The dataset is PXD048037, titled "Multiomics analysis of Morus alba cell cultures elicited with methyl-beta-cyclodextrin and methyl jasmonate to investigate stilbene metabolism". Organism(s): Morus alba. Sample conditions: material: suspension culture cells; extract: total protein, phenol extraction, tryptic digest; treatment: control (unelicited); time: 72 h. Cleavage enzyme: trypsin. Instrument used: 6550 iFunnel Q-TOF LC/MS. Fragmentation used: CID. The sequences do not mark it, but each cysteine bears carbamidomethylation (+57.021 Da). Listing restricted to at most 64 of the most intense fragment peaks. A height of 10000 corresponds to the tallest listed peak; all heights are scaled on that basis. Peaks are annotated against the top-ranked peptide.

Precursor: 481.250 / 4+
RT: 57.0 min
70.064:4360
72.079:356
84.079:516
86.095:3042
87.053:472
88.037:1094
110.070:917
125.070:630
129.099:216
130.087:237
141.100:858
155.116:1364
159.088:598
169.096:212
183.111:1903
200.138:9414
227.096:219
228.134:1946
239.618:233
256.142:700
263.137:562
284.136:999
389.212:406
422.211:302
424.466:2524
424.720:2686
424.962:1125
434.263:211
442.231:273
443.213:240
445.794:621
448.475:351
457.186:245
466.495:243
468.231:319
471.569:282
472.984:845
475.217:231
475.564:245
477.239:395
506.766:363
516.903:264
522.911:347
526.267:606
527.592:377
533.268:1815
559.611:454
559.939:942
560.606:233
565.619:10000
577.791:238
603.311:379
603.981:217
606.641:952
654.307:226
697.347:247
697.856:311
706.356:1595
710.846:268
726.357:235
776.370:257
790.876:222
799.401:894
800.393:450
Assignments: 389.212 y3+ +NQK; 526.267 y4+ +H; 422.211 y10+++; 706.356 y11++ +F; 799.401 y12++ +W; 533.268 y12+++; 565.619 y13+++ +P; 424.466 y13++++; 603.311 y14+++ +L; 228.134 b2+ +NL; 577.791 b9++; 130.087 y1-NH3+; 697.347 y11-H2O++; 697.856 y11-NH3++; 790.876 y12-NH3++; 200.138 a2+; 256.142 internal PW-CO; 284.136 internal PW; 70.064 immonium P; 86.095 immonium L/I; 110.070 immonium H; 424.720 y13++++ iso1
Ranked matches: {"NLPWFRPENLEHNQK": "almost certain, 99%"}
PTMs: none
Chemical formula: C87H128N26O24
Calculated monoisotopic mass: 1920.9595 Da
Cleavages seen: 8 of 14
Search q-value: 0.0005
Observed mass: 1920.971 Da
Stretches of unproven order: R6-N9, L10-E11, N13-K15